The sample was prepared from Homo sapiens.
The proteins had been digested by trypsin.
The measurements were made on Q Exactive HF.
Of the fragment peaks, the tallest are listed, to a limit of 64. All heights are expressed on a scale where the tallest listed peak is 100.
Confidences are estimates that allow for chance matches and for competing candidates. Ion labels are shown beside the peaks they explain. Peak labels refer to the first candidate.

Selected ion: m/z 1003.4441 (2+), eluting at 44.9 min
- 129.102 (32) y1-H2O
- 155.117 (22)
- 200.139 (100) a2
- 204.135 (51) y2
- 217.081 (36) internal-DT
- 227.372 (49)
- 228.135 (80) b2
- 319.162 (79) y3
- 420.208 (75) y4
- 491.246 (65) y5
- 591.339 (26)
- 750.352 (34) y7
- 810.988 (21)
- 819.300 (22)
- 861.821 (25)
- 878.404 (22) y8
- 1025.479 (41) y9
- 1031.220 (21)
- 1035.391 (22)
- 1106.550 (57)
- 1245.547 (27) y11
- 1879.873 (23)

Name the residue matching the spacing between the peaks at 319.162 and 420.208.
With a residue mass of 101.048, threonine (T) matches the gap of 101.046.

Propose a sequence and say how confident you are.
NLDTTDTGYFQC[Carbamidomethyl]VATN[Deamidated]GK (0.99)

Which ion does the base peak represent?
Ion a2 is the peak at m/z 200.139: the first 2 residues (NL), charge 1+, minus CO.

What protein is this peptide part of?
Inactive tyrosine-protein kinase transmembrane receptor ROR1 (ROR1, Q01973), residues 120 to 137.